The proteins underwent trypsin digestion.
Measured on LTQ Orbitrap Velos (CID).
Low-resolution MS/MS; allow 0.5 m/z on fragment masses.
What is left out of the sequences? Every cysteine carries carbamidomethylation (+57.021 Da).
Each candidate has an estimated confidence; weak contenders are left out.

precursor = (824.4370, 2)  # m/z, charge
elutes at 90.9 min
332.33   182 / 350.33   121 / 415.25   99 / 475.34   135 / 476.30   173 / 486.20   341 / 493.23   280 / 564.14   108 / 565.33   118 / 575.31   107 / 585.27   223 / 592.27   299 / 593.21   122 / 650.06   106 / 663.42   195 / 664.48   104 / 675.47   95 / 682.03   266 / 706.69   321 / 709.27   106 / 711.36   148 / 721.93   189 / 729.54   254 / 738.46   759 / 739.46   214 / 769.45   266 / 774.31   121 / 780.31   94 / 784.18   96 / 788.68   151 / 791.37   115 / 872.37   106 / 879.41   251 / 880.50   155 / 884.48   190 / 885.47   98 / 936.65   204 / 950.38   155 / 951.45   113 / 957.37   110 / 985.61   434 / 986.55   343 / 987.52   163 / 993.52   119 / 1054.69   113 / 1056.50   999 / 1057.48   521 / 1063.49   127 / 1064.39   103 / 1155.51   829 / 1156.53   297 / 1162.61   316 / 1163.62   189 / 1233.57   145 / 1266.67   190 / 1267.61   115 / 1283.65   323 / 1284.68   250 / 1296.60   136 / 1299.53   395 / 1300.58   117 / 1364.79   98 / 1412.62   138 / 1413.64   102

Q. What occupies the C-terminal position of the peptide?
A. Lysine (K)

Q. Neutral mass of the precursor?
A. From (m/z − 1.00728) × 2 we get 1646.859 Da.

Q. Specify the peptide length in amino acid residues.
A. Residue count: 16.

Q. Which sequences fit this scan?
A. GLGHQVATDALVAMEK(+8)
P(correct): 99%
Runners-up: none close

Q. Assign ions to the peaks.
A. y3 = 415.25 | b5-17 = 476.30 | y4 = 486.20 | b5 = 493.23 | b6-17 = 575.31 | y5 = 585.27 | b6 = 592.27 | b6 M+1 = 593.21 | b7 = 663.42 | b7 M+1 = 664.48 | y7 = 769.45 | b9 = 879.41 | b9 M+1 = 880.50 | y8 = 884.48 | y8 M+1 = 885.47 | b10 = 950.38 | b10 M+1 = 951.45 | y9 = 985.61 | y9 M+1 = 986.55 | y10 = 1056.50 | y10 M+1 = 1057.48 | b11 = 1063.49 | b11 M+1 = 1064.39 | y11 = 1155.51 | y11 M+1 = 1156.53 | b12 = 1162.61 | b12 M+1 = 1163.62 | b13 = 1233.57 | y12-17 = 1266.67 | y12-17 M+1 = 1267.61 | y12 = 1283.65 | y12 M+1 = 1284.68 | b14 = 1364.79

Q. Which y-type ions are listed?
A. y3, y4, y5, y7, y8, y9, y10, y11 and y12.